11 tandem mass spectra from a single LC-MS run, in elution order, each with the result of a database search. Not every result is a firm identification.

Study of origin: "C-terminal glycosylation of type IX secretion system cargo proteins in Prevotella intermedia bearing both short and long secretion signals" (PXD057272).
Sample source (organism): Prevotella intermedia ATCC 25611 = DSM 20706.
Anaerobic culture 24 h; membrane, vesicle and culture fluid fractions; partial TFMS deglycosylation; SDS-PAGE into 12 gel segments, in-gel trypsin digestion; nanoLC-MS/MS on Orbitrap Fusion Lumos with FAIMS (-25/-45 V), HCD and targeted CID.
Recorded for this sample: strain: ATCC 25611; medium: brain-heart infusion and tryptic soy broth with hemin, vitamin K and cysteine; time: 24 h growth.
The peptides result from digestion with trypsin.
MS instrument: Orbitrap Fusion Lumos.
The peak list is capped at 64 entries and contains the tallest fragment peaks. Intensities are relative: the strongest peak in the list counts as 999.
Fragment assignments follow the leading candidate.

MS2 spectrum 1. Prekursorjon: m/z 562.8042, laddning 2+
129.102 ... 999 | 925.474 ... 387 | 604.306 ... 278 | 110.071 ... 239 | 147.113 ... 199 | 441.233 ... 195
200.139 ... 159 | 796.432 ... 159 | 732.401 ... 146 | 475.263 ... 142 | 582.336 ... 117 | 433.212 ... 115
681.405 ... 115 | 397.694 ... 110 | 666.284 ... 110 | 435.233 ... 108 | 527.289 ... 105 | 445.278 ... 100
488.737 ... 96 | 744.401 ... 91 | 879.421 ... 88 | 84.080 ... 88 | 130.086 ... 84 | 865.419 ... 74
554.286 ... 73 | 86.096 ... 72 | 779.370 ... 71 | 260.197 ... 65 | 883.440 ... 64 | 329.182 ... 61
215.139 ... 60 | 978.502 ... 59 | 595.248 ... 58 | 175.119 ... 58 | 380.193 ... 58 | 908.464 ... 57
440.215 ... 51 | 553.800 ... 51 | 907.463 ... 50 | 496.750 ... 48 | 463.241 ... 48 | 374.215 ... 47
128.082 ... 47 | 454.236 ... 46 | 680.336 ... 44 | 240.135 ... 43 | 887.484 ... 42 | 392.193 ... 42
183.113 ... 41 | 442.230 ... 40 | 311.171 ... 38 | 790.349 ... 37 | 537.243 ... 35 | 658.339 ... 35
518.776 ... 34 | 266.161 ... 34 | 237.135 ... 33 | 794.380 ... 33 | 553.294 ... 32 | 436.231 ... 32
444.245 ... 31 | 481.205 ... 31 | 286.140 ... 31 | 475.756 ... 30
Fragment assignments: y1 (147.11) | y2 (260.20) | y4 (445.28) | y5 (582.34) | y6 (681.41) | y7 (796.43) | y8 (925.47) | y8++ (463.24) | y9++ (527.29) | b2 (200.14) | b3 (329.18) | b6 (680.34) | b7 (794.38) | b7++ (397.69) | b8 (865.42) | b8++ (433.21) | b9 (978.50) | y1-H2O (129.10) | y1-NH3 (130.09) | y8-H2O (907.46) | y8-H2O++ (454.24) | y9-NH3++ (518.78) | b2-NH3 (183.11) | b3-H2O (311.17) | precursor-H2O++ (553.80) | internal-VH (237.14) | internal-HNAI (436.23) | internal-EDVH (481.21) | Imm-K-NH3 (84.08) | Imm-L/I (86.10) | Imm-H (110.07) | y8-H2O isotope (908.46)
Likeliest peptide: AKEDVHNAIK
Match confidence: 99%
Formula: C48H81N15O16
Error: -4.2 ppm
Explained intensity: 62%
Residues the ladder does not order: none

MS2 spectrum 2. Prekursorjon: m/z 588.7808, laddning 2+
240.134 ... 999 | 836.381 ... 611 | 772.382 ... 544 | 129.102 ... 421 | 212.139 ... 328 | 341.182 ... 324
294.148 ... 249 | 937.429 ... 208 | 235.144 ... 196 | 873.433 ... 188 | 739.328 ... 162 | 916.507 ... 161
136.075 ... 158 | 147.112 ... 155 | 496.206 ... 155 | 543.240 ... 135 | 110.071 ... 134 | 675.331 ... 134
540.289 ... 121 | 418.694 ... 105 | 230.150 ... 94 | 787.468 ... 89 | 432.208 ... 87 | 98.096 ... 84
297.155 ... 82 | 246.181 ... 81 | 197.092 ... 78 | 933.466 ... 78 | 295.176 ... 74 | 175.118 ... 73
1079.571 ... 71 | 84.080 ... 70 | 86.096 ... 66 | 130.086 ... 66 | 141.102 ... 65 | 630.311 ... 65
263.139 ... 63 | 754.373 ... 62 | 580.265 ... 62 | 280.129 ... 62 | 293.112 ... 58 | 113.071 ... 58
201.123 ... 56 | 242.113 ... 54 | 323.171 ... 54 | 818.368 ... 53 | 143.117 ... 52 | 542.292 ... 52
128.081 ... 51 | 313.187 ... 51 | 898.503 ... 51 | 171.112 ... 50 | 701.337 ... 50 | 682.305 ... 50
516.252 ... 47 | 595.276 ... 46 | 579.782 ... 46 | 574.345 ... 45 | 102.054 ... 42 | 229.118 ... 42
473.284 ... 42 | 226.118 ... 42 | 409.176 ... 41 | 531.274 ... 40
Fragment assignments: y1 (147.11) | y2 (294.15) | y3 (409.18) | y4 (496.21) | y5 (595.28) | y6 (682.31) | y7 (739.33) | y8 (836.38) | y8++ (418.69) | y9 (937.43) | b2 (240.13) | b3 (341.18) | y1-H2O (129.10) | y1-NH3 (130.09) | y2-CH4SO (230.15) | y4-CH4SO (432.21) | y5-CH4SO (531.27) | y7-CH4SO (675.33) | y8-CH4SO (772.38) | y8-H2O (818.37) | y9-CH4SO (873.43) | b3-H2O (323.17) | a1 (98.10) | a2 (212.14) | a3 (313.19) | precursor-NH3++ (580.27) | internal-PGS (242.11) | internal-PGSVSD (543.24) | Imm-K-NH3 (84.08)
Likeliest peptide: (+26.02)-VNTPGSVSDM(+15.99)K
Match confidence: 85%
Error: -1.9 ppm
Explained intensity: 68%
Residues the ladder does not order: V1-N2

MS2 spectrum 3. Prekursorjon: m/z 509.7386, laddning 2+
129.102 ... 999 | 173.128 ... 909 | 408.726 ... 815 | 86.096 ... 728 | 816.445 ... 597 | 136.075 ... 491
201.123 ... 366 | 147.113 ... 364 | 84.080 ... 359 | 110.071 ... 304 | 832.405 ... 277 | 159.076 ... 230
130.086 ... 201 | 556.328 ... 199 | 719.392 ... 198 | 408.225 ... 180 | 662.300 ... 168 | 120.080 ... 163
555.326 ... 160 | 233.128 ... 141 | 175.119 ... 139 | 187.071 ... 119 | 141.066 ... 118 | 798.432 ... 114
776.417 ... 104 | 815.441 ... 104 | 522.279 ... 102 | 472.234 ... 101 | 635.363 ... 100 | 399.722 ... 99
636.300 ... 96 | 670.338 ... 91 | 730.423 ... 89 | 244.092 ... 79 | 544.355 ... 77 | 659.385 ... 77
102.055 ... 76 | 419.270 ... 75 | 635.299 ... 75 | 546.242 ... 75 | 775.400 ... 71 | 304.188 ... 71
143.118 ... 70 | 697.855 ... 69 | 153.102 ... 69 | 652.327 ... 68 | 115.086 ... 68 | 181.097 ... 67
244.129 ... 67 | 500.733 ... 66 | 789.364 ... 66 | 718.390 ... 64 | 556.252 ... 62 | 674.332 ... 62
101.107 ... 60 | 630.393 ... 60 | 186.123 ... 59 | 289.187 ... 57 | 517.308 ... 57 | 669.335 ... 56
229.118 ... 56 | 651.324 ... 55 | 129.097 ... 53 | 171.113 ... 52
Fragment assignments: y1 (147.11) | y3 (289.19) | y6 (662.30) | y8 (832.41) | b2 (187.07) | b3 (244.09) | y1-H2O (129.10) | y1-NH3 (130.09) | y2-NH3 (201.12) | a2 (159.08) | precursor-H2O++ (500.73) | Imm-K-NH3 (84.08) | Imm-L/I (86.10) | Imm-K (101.11) | Imm-E (102.06)
Likeliest peptide: GEGLDDE(+14.02)AAK
Match confidence: 60%
Runners-up: GEGLD(+14.02)DEAAK - 15%; GEGLDD(+14.02)EAAK - 15%

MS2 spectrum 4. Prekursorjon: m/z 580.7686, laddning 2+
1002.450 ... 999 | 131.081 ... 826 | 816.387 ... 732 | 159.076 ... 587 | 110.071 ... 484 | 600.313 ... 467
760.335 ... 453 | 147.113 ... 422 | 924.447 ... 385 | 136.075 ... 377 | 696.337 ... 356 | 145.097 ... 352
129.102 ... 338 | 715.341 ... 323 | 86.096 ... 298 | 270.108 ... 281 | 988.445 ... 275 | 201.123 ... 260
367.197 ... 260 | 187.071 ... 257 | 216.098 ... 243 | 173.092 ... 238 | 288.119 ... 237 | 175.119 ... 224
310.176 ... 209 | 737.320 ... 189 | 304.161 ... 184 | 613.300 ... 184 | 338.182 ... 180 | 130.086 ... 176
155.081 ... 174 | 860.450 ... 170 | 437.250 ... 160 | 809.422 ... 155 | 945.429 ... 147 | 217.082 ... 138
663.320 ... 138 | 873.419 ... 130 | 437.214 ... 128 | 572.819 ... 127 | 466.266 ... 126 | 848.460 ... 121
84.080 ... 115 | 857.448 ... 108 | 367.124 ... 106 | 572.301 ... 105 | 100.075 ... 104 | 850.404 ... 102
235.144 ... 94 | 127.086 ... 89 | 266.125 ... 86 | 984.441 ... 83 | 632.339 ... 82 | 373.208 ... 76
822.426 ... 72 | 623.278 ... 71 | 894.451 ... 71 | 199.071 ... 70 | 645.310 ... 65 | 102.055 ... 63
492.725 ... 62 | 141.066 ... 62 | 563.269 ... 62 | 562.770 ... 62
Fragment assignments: y1 (147.11) | y2 (310.18) | y3 (367.20) | y4 (466.27) | y6 (760.34) | y7 (873.42) | y7++ (437.21) | y8 (988.45) | b2 (173.09) | b3 (288.12) | y1-H2O (129.10) | y1-NH3 (130.09) | b2-H2O (155.08) | b3-H2O (270.11) | a2 (145.10) | Imm-K-NH3 (84.08) | Imm-L/I (86.10) | Imm-Y (136.08)
Likeliest peptide: ATDIM(+31.99)MVGYK
Match confidence: 55%
Runners-up: ATDIMM(+31.99)VGYK - 35%

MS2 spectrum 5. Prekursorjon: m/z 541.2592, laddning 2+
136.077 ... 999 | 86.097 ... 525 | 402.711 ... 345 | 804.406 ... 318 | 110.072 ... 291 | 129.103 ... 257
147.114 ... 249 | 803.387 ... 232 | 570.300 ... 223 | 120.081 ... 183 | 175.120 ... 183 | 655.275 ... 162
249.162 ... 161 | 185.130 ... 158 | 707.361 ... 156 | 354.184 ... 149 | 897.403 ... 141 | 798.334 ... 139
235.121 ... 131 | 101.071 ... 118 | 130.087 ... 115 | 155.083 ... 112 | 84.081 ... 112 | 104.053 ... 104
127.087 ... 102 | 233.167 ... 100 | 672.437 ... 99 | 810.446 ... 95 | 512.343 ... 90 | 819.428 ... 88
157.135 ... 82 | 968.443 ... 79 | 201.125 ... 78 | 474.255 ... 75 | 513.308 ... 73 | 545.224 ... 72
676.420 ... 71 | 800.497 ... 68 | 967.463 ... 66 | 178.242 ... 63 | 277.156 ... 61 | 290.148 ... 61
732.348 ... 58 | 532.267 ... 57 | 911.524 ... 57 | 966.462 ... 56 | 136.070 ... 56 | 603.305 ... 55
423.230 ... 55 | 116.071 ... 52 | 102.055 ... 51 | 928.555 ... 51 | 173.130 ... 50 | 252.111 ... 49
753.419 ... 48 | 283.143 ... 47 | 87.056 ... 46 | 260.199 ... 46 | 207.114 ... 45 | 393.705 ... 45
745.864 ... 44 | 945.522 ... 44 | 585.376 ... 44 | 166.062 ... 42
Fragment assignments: y1 (147.11) | y2 (260.20) | y3 (423.23) | y4 (570.30) | y5 (707.36) | y5++ (354.18) | y6 (804.41) | y6++ (402.71) | y1-H2O (129.10) | y1-NH3 (130.09) | a2 (87.06) | internal-PH (235.12) | internal-PHFM(+31.99) (545.22) | Imm-K-NH3 (84.08) | Imm-L/I (86.10) | Imm-M (104.05) | Imm-H (110.07) | Imm-F (120.08) | Imm-Y (136.08)
Likeliest peptide: GGYPHFM(+31.99)LK
Match confidence: 90%
Formula: C50H72N12O13S
Error: -2.2 ppm
Explained intensity: 54%
Residues the ladder does not order: G1-Y3

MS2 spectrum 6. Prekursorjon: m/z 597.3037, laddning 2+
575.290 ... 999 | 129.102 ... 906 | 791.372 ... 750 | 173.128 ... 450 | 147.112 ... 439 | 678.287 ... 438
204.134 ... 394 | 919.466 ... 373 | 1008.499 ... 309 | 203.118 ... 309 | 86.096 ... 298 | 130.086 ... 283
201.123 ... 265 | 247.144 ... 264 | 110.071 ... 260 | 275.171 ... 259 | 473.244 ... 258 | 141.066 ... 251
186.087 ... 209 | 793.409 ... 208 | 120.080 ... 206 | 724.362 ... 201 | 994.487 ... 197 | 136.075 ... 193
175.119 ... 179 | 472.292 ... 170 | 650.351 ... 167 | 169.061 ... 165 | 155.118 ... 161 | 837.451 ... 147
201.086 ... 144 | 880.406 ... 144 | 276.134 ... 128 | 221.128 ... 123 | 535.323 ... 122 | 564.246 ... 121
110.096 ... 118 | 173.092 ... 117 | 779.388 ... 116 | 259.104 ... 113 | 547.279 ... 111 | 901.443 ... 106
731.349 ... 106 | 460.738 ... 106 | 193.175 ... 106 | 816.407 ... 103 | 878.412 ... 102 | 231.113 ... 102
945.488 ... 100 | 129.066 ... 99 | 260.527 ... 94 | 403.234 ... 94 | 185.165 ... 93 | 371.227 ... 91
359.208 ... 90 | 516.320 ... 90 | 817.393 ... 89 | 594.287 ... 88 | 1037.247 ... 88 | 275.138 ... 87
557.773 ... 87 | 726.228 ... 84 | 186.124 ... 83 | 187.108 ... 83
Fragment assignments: y1 (147.11) | y2 (204.13) | y3 (275.17) | y5 (564.25) | y6 (678.29) | y7 (791.37) | y8 (919.47) | b2 (275.14) | b3 (403.23) | b4 (516.32) | y1-H2O (129.10) | y1-NH3 (130.09) | y2-H2O (186.12) | y2-NH3 (187.11) | a2 (247.14) | Imm-L/I (86.10) | Imm-F (120.08)
Likeliest peptide: (+26.02)-TFKLNC(+57.02)EAGK
Match confidence: 85%
Error: +1.5 ppm
Explained intensity: 39%
Residues the ladder does not order: T1-F2, C6-E7

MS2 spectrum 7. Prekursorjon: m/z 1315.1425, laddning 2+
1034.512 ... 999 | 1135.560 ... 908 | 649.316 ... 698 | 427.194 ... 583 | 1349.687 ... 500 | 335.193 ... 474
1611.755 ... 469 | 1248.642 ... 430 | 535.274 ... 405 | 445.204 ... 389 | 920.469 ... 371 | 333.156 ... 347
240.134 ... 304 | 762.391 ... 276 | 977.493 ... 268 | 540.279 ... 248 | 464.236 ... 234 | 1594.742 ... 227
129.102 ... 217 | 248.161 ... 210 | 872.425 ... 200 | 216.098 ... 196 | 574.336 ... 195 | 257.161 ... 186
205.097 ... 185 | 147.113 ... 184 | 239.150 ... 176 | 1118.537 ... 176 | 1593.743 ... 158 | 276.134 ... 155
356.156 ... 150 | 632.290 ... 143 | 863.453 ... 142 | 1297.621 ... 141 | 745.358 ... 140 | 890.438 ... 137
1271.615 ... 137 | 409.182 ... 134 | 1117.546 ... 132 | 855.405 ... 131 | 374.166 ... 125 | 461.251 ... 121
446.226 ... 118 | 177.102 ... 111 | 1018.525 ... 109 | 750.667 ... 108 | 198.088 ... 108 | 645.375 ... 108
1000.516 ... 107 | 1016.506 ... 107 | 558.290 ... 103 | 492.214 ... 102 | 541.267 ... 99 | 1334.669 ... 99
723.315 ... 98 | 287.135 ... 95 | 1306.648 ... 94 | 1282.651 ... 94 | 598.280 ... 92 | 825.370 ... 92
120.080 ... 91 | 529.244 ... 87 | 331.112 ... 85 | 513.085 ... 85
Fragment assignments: y1 (147.11) | y2 (248.16) | y3 (335.19) | y4 (464.24) | y5 (535.27) | y6 (649.32) | y8 (863.45) | y9 (920.47) | y10 (977.49) | y11 (1034.51) | y12 (1135.56) | y16 (1611.76) | b4 (374.17) | b5 (445.20) | b6 (558.29) | b9 (890.44) | b10 (1018.53) | y1-H2O (129.10) | y4-H2O (446.23) | y6-NH3 (632.29) | y11-H2O (1016.51) | y12-H2O (1117.55) | y12-NH3 (1118.54) | y16-H2O (1593.74) | y16-NH3 (1594.74) | b4-H2O (356.16) | b5-H2O (427.19) | b6-H2O (540.28) | b6-NH3 (541.27) | b7-NH3 (598.28) | b8-NH3 (745.36) | b9-H2O (872.43) | b10-H2O (1000.52) | precursor-NH3++ (1306.65) | internal-GF-CO (177.10) | internal-TN-H2O (198.09) | internal-GF (205.10) | internal-TN (216.10) | internal-QK (257.16) | internal-FQ (276.13) | internal-NTA (287.14) | internal-GFQ (333.16) | internal-GFQK (461.25) | Imm-F (120.08)
Likeliest peptide: GTNTAIGFQKPMTFTGGGTLNAESTK
Match confidence: 75%

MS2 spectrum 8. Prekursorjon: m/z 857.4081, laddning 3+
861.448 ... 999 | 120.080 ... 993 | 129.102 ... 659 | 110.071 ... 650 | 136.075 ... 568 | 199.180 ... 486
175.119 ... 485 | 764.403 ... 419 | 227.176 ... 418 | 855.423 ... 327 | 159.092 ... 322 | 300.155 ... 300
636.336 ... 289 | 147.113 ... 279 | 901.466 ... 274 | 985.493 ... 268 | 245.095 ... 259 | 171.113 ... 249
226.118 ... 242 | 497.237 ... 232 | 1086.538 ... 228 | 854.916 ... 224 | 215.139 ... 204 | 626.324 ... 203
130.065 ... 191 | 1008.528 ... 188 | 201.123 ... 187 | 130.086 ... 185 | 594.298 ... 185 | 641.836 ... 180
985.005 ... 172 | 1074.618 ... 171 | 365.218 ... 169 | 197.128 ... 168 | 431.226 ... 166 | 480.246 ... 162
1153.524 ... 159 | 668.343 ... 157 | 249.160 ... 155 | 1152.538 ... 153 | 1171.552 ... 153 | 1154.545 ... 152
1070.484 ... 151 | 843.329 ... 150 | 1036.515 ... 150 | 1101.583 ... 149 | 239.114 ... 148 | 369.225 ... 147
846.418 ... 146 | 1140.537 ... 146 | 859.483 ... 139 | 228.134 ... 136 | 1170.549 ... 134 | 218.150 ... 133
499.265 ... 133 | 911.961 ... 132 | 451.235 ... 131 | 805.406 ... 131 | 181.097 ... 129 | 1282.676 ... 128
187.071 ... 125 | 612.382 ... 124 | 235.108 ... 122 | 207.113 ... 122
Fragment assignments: y1 (147.11) | y2 (218.15) | y3 (365.22) | y4 (480.25) | y6 (636.34) | y7 (764.40) | y8 (861.45) | y8++ (431.23) | b2 (227.18) | b10 (1170.55) | y1-H2O (129.10) | y1-NH3 (130.09) | y2-NH3 (201.12) | b10-H2O (1152.54) | a2 (199.18) | internal-PQGVD (497.24) | Imm-H (110.07) | Imm-F (120.08) | b10 isotope (1171.55)
Likeliest peptide: ILTLDTHC(+57.02)DTPM(+15.99)FFPQGVDFAK at M+1
Match confidence: 85%
Formula: C116H173N27O35S2
Explained intensity: 44%
Residues the ladder does not order: T3-T10, P11-F14, G17-V18

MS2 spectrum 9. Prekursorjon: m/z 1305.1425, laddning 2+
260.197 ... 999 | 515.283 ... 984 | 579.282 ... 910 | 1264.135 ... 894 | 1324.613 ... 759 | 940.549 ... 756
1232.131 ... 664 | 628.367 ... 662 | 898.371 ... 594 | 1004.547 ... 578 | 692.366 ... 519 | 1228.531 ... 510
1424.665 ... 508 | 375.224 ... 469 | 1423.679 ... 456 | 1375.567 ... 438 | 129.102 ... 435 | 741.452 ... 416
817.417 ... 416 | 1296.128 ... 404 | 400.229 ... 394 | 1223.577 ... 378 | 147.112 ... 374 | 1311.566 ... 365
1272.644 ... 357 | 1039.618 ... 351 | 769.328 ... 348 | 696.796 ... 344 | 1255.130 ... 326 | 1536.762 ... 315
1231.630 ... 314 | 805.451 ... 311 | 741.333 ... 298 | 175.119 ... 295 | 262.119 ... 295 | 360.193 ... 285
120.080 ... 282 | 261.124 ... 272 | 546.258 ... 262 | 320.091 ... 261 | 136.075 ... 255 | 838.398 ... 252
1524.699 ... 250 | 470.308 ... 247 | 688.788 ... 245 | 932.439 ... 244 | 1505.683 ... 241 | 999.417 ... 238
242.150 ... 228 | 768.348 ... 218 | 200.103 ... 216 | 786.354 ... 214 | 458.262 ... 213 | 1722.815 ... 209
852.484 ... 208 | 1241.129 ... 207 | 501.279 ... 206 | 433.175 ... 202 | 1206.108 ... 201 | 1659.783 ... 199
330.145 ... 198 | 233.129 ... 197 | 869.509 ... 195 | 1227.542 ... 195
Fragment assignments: y1 (147.11) | y2 (260.20) | y3 (375.22) | y5 (579.28) | y6 (692.37) | y7 (805.45) | y9 (1004.55) | b2 (200.10) | b8 (786.35) | y1-H2O (129.10) | y4-CH4SO (458.26) | y5-CH4SO (515.28) | y6-CH4SO (628.37) | y7-CH4SO (741.45) | y8-CH4SO (869.51) | y9-CH4SO (940.55) | b3-NH3 (330.15) | b8-H2O (768.35) | b8-NH3 (769.33) | b9-NH3 (898.37) | b10-NH3 (999.42) | b12-H2O (1228.53) | internal-GM(+15.99)D (320.09) | internal-LGM(+15.99)D (433.18) | Imm-F (120.08)
Likeliest peptide: QAFGSGTHETTQ(+0.98)MIIAQLLGM(+15.99)DLK at M+2
Match confidence: 45%
Runners-up: QAFGSGTHETTQMIIAQLLGM(+15.99)DLK at M+3 - 40%

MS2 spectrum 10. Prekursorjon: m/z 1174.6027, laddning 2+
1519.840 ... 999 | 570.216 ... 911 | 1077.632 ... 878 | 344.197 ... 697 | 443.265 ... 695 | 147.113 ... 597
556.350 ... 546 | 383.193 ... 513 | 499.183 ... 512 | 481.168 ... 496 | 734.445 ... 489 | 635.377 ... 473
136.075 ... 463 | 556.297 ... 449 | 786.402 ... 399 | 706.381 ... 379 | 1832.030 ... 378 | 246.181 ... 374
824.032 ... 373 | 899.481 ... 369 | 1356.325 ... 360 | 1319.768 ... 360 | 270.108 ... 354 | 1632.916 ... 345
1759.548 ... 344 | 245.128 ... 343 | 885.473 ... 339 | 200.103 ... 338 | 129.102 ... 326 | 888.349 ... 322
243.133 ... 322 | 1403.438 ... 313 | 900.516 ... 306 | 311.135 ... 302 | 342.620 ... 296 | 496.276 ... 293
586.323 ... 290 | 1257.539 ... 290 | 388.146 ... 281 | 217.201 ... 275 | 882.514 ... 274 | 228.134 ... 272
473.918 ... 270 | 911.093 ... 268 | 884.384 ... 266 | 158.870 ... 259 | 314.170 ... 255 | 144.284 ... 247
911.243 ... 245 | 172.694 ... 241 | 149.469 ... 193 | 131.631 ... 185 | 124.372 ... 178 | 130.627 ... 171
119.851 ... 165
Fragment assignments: y1 (147.11) | y2 (246.18) | y5 (635.38) | y6 (734.45) | y9 (1077.63) | y11 (1319.77) | y13 (1519.84) | y14 (1632.92) | y16 (1832.03) | y1-H2O (129.10) | b5-H2O (499.18) | b6-H2O (570.22) | internal-LGE(+14.02) (314.17) | internal-PFV (344.20) | internal-DGSQ (388.15) | internal-PFVV (443.27) | internal-PFVVI (556.35)
Likeliest peptide: EDGSQAQLGE(+14.02)ELPFVVIEFVK
Match confidence: 35%

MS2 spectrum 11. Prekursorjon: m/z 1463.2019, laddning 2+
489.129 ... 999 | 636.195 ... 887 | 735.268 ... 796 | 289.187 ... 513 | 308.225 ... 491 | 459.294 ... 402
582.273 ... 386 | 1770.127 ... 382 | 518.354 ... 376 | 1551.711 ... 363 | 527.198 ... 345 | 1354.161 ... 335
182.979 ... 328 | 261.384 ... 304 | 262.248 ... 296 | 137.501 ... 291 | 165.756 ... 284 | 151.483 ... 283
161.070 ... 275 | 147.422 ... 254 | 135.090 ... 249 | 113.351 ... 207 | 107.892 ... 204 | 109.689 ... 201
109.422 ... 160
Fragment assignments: y3 (289.19) | y5 (459.29) | b4 (489.13) | b5 (636.20) | b6 (735.27)
Likeliest peptide: C(+39.99)ETDFVANGKDFIAM(+15.99)VQEILDAAVAAK
Match confidence: 35%